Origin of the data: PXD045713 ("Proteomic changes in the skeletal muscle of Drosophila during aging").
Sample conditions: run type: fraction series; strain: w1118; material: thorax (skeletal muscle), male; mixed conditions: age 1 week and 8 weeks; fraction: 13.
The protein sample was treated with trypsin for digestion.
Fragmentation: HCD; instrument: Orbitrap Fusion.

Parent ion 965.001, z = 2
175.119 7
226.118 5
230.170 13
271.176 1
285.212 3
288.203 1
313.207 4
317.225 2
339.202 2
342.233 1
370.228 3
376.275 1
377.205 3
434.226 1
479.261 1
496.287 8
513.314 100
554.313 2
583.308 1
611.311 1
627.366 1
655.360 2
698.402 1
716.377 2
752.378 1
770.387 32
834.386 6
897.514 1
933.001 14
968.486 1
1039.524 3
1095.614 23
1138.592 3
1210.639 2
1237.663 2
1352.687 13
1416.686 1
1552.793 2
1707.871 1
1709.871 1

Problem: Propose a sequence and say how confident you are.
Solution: (+229.16)-M(+15.99)GPSTDPTAVVDPQLR
How sure: 99%
Not ruled out: none

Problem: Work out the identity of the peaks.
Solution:
* 175.119 = y1
* 288.203 = y2
* 513.314 = y4
* 897.514 = y8
* 1095.614 = y10
* 1210.639 = y11
* 1552.793 = y15
* 377.205 = b1
* 434.226 = b2
* 834.386 = b6
* 1416.686 = b12
* 271.176 = y2-NH3
* 496.287 = y4-NH3
* 611.311 = y5-NH3
* 370.228 = b2-CH4SO
* 554.313 = b4-CH4SO
* 655.360 = b5-CH4SO
* 770.387 = b6-CH4SO
* 968.486 = b8-CH4SO
* 1039.524 = b9-CH4SO
* 1138.592 = b10-CH4SO
* 1237.663 = b11-CH4SO
* 1352.687 = b12-CH4SO
* 933.001 = parent-CH4SO 2+
* 226.118 = internal-PQ
* 339.202 = internal-PQL
* 583.308 = internal-PTAVVD
* 230.170 = whole tag

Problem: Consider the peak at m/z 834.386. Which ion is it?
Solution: The peak at m/z 834.386 belongs to b6, i.e. the first 6 residues (MGPSTD), charge 1+.

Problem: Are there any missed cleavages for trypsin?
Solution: Zero.

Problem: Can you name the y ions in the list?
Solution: y1, y2, y4, y8, y10, y11 and y15.

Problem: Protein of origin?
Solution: GH11762p (Dmel\CG9512, Q9VY05), residues 558 to 573.